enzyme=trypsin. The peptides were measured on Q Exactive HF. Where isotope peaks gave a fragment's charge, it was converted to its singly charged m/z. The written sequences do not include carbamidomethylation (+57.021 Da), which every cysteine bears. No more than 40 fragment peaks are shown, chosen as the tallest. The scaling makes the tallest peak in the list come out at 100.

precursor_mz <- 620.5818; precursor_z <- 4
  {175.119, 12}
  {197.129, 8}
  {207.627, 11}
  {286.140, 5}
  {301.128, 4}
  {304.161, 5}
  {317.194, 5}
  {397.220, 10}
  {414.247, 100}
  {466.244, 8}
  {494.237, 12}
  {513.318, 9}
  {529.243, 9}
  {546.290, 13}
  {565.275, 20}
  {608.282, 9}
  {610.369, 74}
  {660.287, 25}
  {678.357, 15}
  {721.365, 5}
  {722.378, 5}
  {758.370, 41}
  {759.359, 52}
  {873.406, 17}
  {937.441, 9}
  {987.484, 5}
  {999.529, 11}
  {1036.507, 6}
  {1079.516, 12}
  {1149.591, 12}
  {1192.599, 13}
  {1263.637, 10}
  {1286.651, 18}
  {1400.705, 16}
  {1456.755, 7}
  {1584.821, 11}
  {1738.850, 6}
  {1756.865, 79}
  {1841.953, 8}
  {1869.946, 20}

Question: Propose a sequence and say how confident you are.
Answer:
#1 ADVAHAIGSDVLHLGQGDLPVPAAR (0.99)

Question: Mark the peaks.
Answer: 175.12: y(1); 197.13: int PV; 207.63: y(4)^2+; 286.14: b(3); 317.19: y(3); 397.22: y(4)-NH3; 414.25: y(4); 466.24: a(5); 494.24: b(5); 513.32: y(5); 565.28: b(6); 610.37: y(6); 678.36: b(7); 937.44: b(10); 1036.51: b(11); 1149.59: b(12); 1286.65: b(13); 1456.76: b(15); 1584.82: b(16); 1738.85: b(18)-H2O; 1756.87: b(18); 1841.95: a(19); 1869.95: b(19)